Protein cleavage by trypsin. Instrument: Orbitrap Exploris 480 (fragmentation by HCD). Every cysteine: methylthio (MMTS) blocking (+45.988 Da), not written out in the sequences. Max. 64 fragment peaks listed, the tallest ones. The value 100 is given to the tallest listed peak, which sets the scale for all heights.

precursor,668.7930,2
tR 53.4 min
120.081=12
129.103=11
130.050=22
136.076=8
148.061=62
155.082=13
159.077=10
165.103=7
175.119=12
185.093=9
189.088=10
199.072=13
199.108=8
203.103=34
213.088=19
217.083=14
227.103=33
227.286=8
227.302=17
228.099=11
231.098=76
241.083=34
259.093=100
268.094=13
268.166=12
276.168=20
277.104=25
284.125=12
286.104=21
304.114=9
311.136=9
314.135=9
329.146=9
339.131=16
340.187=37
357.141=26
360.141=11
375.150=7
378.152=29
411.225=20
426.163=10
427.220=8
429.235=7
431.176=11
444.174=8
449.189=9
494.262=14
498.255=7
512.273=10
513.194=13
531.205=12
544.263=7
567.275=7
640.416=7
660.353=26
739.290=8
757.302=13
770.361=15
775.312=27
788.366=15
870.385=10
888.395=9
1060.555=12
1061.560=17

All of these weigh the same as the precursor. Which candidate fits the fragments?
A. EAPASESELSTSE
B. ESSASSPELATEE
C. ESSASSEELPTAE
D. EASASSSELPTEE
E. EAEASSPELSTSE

Option B. Compare the matched b and y ions: 1 for A, 10 for B, 5 for C, 3 for D and 1 for E.

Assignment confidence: firm, 99%
Identified fragments:
148.061	y1
277.104	y2
378.152	y3
449.189	y4
788.366	y7
217.083	b2
304.114	b3
375.150	b4
775.312	b8
888.395	b9
130.050	y1-H2O
259.093	y2-H2O
360.141	y3-H2O
431.176	y4-H2O
544.263	y5-H2O
770.361	y7-H2O
199.072	b2-H2O
286.104	b3-H2O
357.141	b4-H2O
444.174	b5-H2O
531.205	b6-H2O
757.302	b8-H2O
870.385	b9-H2O
189.088	a2
159.077	SA internal
185.093	SP internal
199.108	PE-CO internal
203.103	TE-CO internal
213.088	TE-H2O internal
227.103	PE internal
231.098	TE internal
314.135	SPE internal
340.187	PEL internal
411.225	PELA internal
427.220	SPEL internal
512.273	PELAT internal